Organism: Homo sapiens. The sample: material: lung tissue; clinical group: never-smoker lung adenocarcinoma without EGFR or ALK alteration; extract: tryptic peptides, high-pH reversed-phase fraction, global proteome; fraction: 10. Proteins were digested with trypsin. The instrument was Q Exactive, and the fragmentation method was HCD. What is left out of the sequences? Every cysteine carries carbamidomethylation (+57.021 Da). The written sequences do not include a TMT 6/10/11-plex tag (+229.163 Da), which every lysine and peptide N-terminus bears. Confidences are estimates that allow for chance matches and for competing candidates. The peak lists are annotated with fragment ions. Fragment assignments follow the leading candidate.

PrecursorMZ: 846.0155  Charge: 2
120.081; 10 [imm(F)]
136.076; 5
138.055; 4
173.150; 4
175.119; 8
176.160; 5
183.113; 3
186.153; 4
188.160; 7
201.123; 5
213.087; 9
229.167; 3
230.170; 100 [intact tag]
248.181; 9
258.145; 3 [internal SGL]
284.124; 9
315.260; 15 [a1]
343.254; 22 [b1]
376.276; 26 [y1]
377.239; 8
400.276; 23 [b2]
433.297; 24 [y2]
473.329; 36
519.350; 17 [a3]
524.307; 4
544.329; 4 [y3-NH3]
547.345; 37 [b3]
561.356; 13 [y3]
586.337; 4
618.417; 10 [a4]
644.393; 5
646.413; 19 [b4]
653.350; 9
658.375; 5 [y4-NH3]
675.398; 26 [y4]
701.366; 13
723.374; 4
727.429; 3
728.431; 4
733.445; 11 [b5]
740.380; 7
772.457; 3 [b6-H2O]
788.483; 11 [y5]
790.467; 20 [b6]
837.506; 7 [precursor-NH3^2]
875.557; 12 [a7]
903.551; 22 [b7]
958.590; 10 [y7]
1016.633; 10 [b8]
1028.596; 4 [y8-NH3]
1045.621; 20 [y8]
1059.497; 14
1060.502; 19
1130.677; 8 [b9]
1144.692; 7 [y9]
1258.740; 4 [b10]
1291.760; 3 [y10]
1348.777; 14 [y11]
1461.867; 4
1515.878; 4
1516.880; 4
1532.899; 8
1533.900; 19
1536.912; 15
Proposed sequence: LGFVSGLINQGK (99%)
Mods: only the fixed ones
Mass error: -1.1 ppm
Matched intensity: 67%
Cleavages seen: 11 of 11
Taxon: Homo sapiens